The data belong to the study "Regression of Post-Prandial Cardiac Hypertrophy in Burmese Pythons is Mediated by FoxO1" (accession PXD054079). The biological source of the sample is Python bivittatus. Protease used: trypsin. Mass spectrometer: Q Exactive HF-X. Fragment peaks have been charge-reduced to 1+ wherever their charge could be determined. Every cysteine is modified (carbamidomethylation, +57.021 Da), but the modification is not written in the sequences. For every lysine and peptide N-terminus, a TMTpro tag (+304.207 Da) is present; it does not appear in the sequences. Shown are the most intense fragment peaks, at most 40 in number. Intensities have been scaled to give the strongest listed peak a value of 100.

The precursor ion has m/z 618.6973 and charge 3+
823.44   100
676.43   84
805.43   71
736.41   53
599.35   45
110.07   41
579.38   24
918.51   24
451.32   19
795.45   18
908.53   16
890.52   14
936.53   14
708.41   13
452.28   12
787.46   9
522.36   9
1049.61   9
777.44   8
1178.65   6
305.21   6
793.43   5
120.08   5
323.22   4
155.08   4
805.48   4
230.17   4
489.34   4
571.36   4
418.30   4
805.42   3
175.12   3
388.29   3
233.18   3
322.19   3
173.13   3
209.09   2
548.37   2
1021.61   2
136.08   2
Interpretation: FFHSILEPGAK, probability 99%
Modified residues: only the fixed ones | Elemental formula: C76[13C]14H138N16[15N]4O21 | Calculated monoisotopic mass: 1853.0697 Da | Mass error: +0.2 ppm | Intensity explained: 90% | Protein: Histamine N-methyltransferase isoform X1 (HNMT, A0A9F5IZX0) | Protein positions: 160-170 | Species: Python bivittatus | Order not fixed by the main ion series: none
Peaks accounted for:
  110.07 immonium H
  120.08 immonium F
  155.08 internal-PG
  305.21 intact tag
  451.32 y1
  452.28 b1
  522.36 y2
  571.36 a2
  579.38 y3
  599.35 b2
  676.43 y4
  708.41 a3
  736.41 b3
  787.46 y5-18
  795.45 a4
  805.43 b4-18
  805.48 y5
  823.44 b4
  908.53 a5
  918.51 b5-18
  936.53 b5
  1021.61 a6
  1049.61 b6
  1178.65 b7